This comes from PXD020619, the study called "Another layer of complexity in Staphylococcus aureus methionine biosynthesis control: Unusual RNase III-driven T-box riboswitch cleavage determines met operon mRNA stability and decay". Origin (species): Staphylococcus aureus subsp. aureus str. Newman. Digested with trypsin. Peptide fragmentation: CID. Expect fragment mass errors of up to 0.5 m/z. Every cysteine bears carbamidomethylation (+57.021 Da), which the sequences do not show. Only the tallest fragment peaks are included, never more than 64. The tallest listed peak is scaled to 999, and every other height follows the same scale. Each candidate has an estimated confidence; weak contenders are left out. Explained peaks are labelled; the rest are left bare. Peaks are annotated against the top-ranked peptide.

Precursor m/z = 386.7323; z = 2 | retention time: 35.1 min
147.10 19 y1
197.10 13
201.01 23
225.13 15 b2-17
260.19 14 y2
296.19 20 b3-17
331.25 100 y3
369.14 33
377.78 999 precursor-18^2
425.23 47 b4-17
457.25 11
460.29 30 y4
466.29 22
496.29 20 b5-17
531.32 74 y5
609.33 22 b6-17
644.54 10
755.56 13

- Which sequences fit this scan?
  QIAEALK
Confidence: confident

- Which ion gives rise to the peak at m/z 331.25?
  The peak at m/z 331.25 is y3: the last 3 residues (ALK), charge 1+.

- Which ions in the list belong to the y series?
  y1, y2, y3, y4 and y5.

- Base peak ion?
  m/z 377.78 is precursor-18^2: the whole peptide after loss of water.

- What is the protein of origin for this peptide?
  Large ribosomal subunit protein bL9 (rplI, A6QD54), residues 97 to 103.